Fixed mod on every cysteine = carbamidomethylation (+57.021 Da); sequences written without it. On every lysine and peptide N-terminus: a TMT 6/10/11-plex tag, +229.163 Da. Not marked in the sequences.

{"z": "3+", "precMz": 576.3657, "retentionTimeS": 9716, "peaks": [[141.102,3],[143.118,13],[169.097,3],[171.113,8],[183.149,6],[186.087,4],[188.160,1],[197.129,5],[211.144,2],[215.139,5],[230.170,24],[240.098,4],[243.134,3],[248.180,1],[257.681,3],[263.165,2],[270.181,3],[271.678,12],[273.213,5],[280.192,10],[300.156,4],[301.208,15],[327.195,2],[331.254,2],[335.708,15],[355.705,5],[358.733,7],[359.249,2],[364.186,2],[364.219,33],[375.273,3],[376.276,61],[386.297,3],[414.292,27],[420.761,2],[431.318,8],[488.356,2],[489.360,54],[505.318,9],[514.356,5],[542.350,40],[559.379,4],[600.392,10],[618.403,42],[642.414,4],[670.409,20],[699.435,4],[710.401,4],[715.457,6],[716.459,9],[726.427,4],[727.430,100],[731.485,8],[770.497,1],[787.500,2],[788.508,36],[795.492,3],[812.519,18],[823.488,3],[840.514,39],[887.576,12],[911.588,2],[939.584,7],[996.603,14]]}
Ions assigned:
376.276: y1 +K
489.360: y2 +L
618.403: y3 +E
731.485: y4 +L
788.508: y5 +G
887.576: y6 +V
301.208: b1 +A
414.292: b2 +L
542.350: b3 +Q
670.409: b4 +Q
727.430: b5 +G
840.514: b6 +L
939.584: b7 +V
996.603: b8 +G
359.249: y1-NH3
600.392: y3-H2O
770.497: y5-H2O
710.401: b5-NH3
823.488: b6-NH3
273.213: a1
386.297: a2
514.356: a3
642.414: a4
699.435: a5
812.519: a6
911.588: a7
143.118: GL-CO internal
171.113: GL internal
186.087: QG internal
215.139: LE-CO internal
243.134: LE internal
270.181: GLV internal
300.156: GLE internal
230.170: whole tag
Ranked matches:
1. ALQQGLVGLELK: 99%
Mods: only the fixed ones; Elemental formula: C73[13C]8H141N17[15N]2O21; Monoisotopic mass: 1726.0759 Da; Explained intensity: 78%; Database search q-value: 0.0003; Neutral mass: 1726.075 Da; Stretches of unproven order: none

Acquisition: The biological material was derived from Homo sapiens. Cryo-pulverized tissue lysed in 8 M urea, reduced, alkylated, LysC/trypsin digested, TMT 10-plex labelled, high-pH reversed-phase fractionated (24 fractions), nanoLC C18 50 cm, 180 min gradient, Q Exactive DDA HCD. Experimental condition: material: lung tissue; clinical group: never-smoker lung adenocarcinoma without EGFR or ALK alteration; extract: tryptic peptides, high-pH reversed-phase fraction, global proteome; fraction: 15. Proteolytic enzyme: trypsin. The peptide ions were fragmented by HCD; the mass spectrometer was Q Exactive.